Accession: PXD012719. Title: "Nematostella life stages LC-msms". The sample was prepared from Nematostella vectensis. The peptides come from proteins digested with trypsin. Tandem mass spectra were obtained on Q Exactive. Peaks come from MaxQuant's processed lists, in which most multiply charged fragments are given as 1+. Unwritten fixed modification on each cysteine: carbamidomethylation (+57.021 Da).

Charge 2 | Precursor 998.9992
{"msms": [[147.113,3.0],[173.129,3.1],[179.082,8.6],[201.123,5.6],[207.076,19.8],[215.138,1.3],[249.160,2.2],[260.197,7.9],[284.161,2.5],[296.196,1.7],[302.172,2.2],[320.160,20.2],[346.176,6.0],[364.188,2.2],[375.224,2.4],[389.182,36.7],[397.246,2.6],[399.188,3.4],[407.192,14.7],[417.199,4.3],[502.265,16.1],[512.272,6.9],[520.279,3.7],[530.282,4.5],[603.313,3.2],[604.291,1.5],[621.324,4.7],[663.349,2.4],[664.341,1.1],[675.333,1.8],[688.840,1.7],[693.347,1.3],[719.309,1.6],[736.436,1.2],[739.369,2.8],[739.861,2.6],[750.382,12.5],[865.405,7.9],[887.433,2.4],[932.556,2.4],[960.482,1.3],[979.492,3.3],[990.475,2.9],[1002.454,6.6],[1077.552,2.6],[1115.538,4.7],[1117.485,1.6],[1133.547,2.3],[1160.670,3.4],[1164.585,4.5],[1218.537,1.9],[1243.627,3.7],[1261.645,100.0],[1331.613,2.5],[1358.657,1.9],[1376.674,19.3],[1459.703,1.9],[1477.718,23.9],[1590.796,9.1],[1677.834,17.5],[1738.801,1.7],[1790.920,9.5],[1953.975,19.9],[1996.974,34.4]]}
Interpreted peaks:
147.11 y1
173.13 internal LS-CO
179.08 a1
201.12 internal LS
207.08 b1
215.14 internal LT
260.20 y2
284.16 internal PSV
302.17 internal SLT
320.16 b2
375.22 y3
389.18 b3-H2O
397.25 internal PSVL
399.19 internal DPSV
407.19 b3
417.20 internal SLTD
502.27 b4-H2O
512.27 internal PSVLD
520.28 b4
530.28 y9-H2O++
603.31 b5-H2O
621.32 b5
663.35 y5
688.84 y12++
739.37 y13++
750.38 y6
865.41 y7
960.48 y8-H2O
990.48 parent-NH3++
1077.55 y9
1164.59 y10
1243.63 y11-H2O
1261.65 y11
1358.66 y12-H2O
1376.67 y12
1459.70 y13-H2O
1477.72 y13
1590.80 y14
1677.83 y15
1790.92 y16
Leading candidate: (carb)-YLSLTDPSVLDSCKDLK
Confidence in the match: 0.80
Observed mass: 1995.984 Da